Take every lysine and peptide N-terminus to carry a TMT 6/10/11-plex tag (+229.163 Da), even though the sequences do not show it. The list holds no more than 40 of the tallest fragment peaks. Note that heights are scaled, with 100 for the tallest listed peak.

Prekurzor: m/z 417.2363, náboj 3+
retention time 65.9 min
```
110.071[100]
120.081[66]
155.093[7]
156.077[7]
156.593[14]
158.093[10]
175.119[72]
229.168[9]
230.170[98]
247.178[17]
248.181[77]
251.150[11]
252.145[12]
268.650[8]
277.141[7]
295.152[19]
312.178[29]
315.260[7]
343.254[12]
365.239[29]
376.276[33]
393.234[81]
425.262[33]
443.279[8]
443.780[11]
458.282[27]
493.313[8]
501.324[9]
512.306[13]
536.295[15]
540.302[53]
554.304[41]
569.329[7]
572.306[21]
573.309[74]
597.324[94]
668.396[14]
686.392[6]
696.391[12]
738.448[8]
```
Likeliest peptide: YFGVELHR
Assignment confidence: 0.99
Elemental formula: C56[13C]4H89N14[15N]O14; Monoisotopic mass: 1248.6818 Da; Precursor error: +4.2 ppm; Share of listed intensity explained: 70%; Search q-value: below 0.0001; From protein: Mitogen-activated protein kinase kinase kinase 4 (MAP3K4, Q9Y6R4); Taxon: Homo sapiens; Observed mass: 1248.687 Da; Order not shown by the fragments: none
Interpreted peaks: {"110.071": "immonium H", "120.081": "immonium F", "156.593": "y2^2+", "158.093": "y1-17", "175.119": "y1", "230.170": "intact tag", "251.150": "LH internal", "268.650": "y4-18^2+", "295.152": "y2-17", "312.178": "y2", "365.239": "a1", "393.234": "b1", "425.262": "y3", "512.306": "a2", "536.295": "y4-18", "540.302": "b2", "554.304": "y4", "569.329": "a3", "597.324": "b3", "668.396": "a4", "696.391": "b4"}

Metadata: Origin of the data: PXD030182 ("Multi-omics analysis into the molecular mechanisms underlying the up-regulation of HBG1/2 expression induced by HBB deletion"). Species sampled: Homo sapiens. Conditions of this sample: strain: HUDEP2; material: cells; mixed conditions: wild type and HBB knockout. enzyme=trypsin. Spectra were acquired by HCD fragmentation; the instrument was LTQ Orbitrap.